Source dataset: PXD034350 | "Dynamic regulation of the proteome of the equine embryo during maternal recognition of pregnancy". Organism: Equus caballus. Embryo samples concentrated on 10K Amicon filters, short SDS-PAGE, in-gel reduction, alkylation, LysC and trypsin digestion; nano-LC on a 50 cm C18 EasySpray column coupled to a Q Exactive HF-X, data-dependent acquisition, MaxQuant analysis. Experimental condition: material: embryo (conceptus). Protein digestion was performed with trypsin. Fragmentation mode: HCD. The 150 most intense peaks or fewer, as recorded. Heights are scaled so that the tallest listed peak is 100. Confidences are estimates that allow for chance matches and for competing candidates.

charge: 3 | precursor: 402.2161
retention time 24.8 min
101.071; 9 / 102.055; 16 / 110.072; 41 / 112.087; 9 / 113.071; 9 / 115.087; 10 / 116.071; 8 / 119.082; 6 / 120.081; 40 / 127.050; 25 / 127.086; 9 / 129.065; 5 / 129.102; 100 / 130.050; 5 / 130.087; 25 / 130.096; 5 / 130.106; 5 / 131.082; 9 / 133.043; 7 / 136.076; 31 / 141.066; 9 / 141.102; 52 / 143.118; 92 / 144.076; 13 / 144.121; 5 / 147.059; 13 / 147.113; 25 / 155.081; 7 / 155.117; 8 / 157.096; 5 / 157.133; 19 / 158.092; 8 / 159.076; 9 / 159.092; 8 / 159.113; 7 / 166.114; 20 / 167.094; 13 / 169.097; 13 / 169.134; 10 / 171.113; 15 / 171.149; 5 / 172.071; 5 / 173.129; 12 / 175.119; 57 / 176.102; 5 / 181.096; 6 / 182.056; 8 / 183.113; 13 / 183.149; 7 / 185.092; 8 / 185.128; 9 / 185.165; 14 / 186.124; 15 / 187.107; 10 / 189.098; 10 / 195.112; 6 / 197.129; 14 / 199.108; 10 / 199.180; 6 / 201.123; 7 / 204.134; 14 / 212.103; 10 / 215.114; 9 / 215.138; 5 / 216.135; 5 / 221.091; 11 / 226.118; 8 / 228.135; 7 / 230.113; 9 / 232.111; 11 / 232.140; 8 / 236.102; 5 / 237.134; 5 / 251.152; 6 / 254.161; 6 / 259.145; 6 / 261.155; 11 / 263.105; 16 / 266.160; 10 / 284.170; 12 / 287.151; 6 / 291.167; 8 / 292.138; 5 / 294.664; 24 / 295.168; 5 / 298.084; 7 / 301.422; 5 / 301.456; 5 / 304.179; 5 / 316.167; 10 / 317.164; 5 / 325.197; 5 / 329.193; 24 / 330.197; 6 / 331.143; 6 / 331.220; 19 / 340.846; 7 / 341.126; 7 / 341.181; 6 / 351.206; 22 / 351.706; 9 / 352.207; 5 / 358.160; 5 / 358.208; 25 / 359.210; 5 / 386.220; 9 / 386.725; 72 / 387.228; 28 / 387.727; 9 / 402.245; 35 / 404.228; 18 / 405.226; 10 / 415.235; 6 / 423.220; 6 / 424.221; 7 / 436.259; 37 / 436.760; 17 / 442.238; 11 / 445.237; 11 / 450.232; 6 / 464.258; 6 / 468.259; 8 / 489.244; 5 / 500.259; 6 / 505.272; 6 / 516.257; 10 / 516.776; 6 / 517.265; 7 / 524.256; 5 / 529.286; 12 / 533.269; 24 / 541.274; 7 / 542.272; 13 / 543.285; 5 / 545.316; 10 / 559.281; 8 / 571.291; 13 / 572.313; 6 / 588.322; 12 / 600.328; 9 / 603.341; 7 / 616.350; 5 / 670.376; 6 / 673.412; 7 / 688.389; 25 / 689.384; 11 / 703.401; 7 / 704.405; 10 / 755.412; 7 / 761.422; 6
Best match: (cam)-KFAELNSPNK (70%); else K(cam)FAELNSPNK (15%)
Observed mass: 1203.626 Da
Marked peaks, assuming the first: 129.102 y1-H2O, 120.081 imm. F, 358.208 y3, 147.113 y1, 130.087 y1-NH3, 533.269 b4, 404.228 b3, 102.055 imm. E, 186.124 b1, 445.237 y4, 261.155 y2, 316.167 b2-NH3, 386.220 b3-H2O, 131.082 y2^2, 158.092 b2-H2O^2, 559.281 y5, 541.274 y5-H2O, 424.221 b7^2, 359.210 y3+i